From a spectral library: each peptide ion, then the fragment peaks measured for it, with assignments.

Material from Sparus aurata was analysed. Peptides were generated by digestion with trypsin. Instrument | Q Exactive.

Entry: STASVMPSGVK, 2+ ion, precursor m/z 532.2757
74.061|6 immonium T; 84.045|7;
84.081|11 immonium K-NH3; 86.097|32;
87.355|5; 92.490|9;
98.060|20; 104.053|12 immonium M;
105.066|26; 110.071|14;
110.561|5; 116.071|62;
120.081|5; 129.102|12 y1-H2O;
136.076|7; 143.081|49;
145.097|6; 147.112|14 y1;
157.133|5; 159.076|7 internal-AS;
159.113|6 internal-SV-CO; 161.092|63 a2;
171.076|75 b2-H2O; 175.119|10;
181.061|13; 185.164|16;
187.107|6 internal-SV; 189.087|55 b2;
197.091|8; 199.071|6;
216.098|31; 240.133|11 internal-ASV-H2O;
240.603|5; 242.113|63 b3-H2O;
244.093|7; 258.144|7 internal-ASV;
260.124|7 b3; 284.160|7;
303.202|10 y3; 308.247|5;
311.133|7; 313.186|17;
329.145|21 b4-H2O; 341.182|21 internal-PSGV;
347.154|6 b4; 390.233|7 y4;
410.202|8; 415.839|5;
442.248|6; 444.225|6;
469.273|5 y5-H2O; 472.222|6;
487.286|100 y5; 503.292|6;
604.338|9; 618.326|55 y6;
717.393|22 y7; 733.384|8;
734.376|6; 786.193|6;
804.427|31 y8; 846.463|11;
851.402|5; 875.463|19 y9
Posterior probability: 0.99